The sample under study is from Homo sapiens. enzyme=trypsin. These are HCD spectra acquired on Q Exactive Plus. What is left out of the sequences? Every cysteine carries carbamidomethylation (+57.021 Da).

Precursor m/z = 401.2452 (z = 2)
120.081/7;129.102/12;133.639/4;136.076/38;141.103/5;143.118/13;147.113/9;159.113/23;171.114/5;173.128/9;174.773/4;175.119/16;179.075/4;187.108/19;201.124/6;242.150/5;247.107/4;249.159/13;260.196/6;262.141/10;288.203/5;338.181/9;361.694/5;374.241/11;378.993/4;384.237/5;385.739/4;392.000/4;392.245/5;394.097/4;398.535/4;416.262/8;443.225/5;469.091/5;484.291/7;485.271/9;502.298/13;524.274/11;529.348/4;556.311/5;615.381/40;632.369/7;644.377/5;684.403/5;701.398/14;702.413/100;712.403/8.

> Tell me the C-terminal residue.
Residue: lysine (K).

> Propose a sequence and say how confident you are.
VSLQNLK [confident, 99%]

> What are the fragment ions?
m/z 129.102: y1-H2O
m/z 147.113: y1
m/z 159.113: a2
m/z 173.128: int. SL-CO
m/z 187.108: b2
m/z 201.124: int. SL
m/z 242.150: int. LQ
m/z 260.196: y2
m/z 374.241: y3
m/z 392.245: precursor-H2O++
m/z 443.225: int. SLQN
m/z 484.291: y4-H2O
m/z 485.271: y4-NH3
m/z 502.298: y4
m/z 524.274: b5-H2O
m/z 615.381: y5
m/z 684.403: y6-H2O
m/z 702.413: y6

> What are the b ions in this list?
b2.

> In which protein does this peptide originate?
Zinc finger HIT domain-containing protein 3 (ZNHIT3, Q15649), residues 87 to 93.